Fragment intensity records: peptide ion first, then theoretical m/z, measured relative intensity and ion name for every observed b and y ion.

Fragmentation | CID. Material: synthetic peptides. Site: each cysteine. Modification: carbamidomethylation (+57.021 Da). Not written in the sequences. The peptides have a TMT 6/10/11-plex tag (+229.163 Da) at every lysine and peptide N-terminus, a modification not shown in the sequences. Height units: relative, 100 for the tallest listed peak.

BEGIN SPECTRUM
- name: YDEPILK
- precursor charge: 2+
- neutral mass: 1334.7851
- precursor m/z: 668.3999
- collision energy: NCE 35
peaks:
376.276 <38> (y1)
393.234 <12> (b1)
472.287 <4> (y6++)
489.360 <19> (y2)
508.260 <100> (b2)
602.444 <6> (y3)
637.303 <92> (b3)
699.497 <75> (y4)
734.356 <2> (b4)
828.539 <56> (y5)
847.440 <15> (b5)
943.566 <24> (y6)
960.524 <19> (b6)
END SPECTRUM

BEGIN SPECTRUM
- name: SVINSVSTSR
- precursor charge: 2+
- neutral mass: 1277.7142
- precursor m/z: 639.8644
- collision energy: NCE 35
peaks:
262.151 <7> (y2)
317.202 <61> (b1)
318.669 <5> (y6++)
363.199 <8> (y3)
416.271 <82> (b2)
432.233 <4> (y8++)
450.231 <29> (y4)
529.355 <64> (b3)
549.299 <17> (y5)
643.398 <38> (b4)
730.430 <72> (b5)
750.374 <80> (y7)
829.498 <87> (b6)
863.458 <100> (y8)
916.530 <54> (b7)
962.527 <69> (y9)
1017.578 <16> (b8)
1104.610 <32> (b9)
END SPECTRUM

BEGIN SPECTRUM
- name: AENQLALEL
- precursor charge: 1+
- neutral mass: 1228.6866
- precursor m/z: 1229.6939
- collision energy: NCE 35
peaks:
430.250 <5> (b2)
544.293 <6> (b3)
672.351 <26> (b4)
785.435 <43> (b5)
856.473 <72> (b6)
969.557 <72> (b7)
1098.599 <100> (b8)
END SPECTRUM

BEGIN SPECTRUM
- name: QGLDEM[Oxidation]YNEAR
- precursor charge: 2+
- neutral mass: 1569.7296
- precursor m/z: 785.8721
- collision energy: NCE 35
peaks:
246.156 <17> (y2)
643.361 <100> (b4)
772.404 <17> (b5)
928.383 <50> (y7)
1325.588 <33> (b9)
END SPECTRUM